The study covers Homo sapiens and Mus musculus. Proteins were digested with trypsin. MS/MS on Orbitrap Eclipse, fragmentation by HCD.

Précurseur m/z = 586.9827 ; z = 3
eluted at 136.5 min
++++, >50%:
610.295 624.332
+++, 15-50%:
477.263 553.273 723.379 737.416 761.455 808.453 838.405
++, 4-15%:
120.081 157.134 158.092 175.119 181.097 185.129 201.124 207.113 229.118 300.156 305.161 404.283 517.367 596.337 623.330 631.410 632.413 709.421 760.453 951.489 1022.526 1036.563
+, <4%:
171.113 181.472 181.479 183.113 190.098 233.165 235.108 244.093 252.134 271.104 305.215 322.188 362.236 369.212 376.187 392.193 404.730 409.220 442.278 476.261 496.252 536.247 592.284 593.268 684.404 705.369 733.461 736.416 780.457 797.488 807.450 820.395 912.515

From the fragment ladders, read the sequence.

The neutral mass is 1757.926 Da for the 3+ precursor at m/z 586.9827.

y series | from C-terminus | start H2O + H+ (19.018):
y1 175.119: +156.101 = R
y2 322.188: +147.069 = F
y3 409.220: +87.032 = S
y4 496.252: +87.032 = S
y5 553.273: +57.021 = G
y6 610.295: +57.022 = G
y7 723.379: +113.084 = L/I
y8 838.405: +115.026 = D
y9 951.489: +113.084 = L/I
y10 1022.526: +71.037 = A
From the final y ion to the whole peptide (MH+): 736.41 = an unresolved gap

b series, reading in from the N-terminus, initial value a proton (1.007):
b1 362.236: +361.229 = G with the terminal +304.21
b2 477.263: +115.027 = D
b3 624.332: +147.069 = F
b4 737.416: +113.084 = L/I
b5 808.453: +71.037 = A
b7 1036.563: +228.110 = a gap that fits D + L/I, or E + V, or M + P (order open)

Peptide: [+304.2071]-GDFIALDLGGSSFR | calculated mass: 1757.927 Da. The ladders do not distinguish L from I.

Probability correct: 0.99
Marked peaks: b3 (624.332), y6 (610.295), b2 (477.263), b4 (737.416), b5 (808.453), y7 (723.379), y8 (838.405), y5 (553.273), a3 (596.337), F immonium (120.081), a4 (709.421), b7 (1036.563), y1 (175.119), y9 (951.489), y10 (1022.526), int IA-CO (157.134), int LD-CO (201.124), int IA (185.129), int ALD (300.156), y2-NH3 (305.161), int LD (229.118), y1-NH3 (158.092), int SF-CO (207.113), y6-NH3 (593.268), y4 (496.252), y3-NH3 (392.193), y2 (322.188), y3 (409.220), y6-H2O (592.284), y8-H2O (820.395), a5 (780.457), whole tag (305.215), int SF (235.108), y5-NH3 (536.247), int LG (171.113), int DFI (376.187), y7-H2O (705.369), b1 (362.236)